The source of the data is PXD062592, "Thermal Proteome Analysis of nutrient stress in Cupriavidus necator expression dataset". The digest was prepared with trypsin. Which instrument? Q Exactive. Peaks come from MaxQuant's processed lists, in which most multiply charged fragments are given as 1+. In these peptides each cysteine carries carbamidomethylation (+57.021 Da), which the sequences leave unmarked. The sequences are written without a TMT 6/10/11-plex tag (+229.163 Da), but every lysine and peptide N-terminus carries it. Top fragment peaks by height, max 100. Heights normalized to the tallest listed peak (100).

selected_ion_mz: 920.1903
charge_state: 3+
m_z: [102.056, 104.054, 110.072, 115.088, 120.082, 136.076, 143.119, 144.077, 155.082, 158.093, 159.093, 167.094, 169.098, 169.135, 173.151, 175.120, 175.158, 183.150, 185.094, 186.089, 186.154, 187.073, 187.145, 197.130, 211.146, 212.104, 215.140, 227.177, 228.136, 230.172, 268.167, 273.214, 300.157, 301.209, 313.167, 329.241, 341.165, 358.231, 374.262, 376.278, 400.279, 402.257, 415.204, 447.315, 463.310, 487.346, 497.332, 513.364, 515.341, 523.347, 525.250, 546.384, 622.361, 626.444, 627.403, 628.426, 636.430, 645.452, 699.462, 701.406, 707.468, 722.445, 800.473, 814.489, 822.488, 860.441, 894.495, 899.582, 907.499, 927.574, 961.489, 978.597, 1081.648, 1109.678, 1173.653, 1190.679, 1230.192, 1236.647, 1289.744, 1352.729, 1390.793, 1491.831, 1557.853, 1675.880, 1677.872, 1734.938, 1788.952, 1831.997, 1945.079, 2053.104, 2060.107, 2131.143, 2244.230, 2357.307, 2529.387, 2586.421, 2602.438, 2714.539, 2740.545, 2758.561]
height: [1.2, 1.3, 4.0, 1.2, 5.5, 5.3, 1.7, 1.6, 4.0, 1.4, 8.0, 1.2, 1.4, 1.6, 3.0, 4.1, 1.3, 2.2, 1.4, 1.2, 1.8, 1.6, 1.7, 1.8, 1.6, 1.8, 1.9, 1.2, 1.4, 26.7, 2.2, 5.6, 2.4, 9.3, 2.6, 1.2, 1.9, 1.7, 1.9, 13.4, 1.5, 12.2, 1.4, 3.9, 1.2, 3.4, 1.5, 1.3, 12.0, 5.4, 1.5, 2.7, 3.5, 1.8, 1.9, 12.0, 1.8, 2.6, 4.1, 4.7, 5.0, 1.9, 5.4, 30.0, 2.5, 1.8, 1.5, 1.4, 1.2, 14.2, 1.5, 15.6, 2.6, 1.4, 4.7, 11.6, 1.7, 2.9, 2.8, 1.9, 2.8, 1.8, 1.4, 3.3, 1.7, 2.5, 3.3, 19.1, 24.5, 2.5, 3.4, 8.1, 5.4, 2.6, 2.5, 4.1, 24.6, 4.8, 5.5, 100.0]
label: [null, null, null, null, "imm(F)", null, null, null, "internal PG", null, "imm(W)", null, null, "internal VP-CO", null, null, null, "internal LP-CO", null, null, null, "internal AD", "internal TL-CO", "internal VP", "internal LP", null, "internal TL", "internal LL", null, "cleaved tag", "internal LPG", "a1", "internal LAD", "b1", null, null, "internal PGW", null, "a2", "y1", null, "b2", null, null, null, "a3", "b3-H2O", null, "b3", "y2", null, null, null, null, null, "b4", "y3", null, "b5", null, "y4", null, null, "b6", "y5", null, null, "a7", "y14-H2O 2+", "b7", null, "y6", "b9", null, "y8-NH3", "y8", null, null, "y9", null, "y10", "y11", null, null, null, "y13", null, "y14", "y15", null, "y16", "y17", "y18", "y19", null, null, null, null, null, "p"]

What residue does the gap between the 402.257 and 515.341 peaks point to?
Spacing 113.084 -> leucine or isoleucine (L/I), residue mass 113.084.

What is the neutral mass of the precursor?
2757.549 Da. Working: subtract the proton mass 1.00728 from the m/z, then multiply by 3.

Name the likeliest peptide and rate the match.
ATLLADLPGWTTVPDRDAIFK
Certainty: 99%
Also possible: nothing close

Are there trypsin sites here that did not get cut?
1 missed: after R16.

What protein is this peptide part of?
Putative pterin-4-alpha-carbinolamine dehydratase (E6A55_18760, A0AAE6DHW3), residues 38 to 58 (not unique: other genes encoding it, 1).